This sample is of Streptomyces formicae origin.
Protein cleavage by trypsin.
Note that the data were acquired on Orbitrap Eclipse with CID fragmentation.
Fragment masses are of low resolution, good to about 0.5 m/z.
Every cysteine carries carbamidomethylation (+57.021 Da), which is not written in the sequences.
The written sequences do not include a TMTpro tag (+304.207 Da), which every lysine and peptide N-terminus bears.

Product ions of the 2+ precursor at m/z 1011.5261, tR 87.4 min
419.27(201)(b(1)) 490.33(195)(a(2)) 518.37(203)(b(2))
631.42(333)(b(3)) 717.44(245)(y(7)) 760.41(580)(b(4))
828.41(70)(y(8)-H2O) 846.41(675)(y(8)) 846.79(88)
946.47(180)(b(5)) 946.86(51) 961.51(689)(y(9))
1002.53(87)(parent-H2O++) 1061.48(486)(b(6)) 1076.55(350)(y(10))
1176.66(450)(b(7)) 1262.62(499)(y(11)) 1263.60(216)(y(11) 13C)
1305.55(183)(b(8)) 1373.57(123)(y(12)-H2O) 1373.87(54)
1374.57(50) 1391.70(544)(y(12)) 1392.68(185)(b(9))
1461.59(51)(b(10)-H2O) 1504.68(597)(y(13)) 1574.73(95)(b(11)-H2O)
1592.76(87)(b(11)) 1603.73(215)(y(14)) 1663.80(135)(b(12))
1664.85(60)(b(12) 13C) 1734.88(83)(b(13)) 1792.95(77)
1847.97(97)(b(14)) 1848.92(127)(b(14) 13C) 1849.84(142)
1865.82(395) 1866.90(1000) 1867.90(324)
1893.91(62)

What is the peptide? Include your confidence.
NVLEWDDESSLAALR (almost certain)

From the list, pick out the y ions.
y7, y8, y9, y10, y11, y12, y13 and y14.

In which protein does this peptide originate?
O-methyltransferase (KY5_6672c, A0A291QIR9), residues 250 to 264.

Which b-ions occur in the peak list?
b1, b2, b3, b4, b5, b6, b7, b8, b9, b11, b12, b13 and b14.

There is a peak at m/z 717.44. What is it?
The peak at m/z 717.44 is y(7): the last 7 residues (SSLAALR), charge 1+.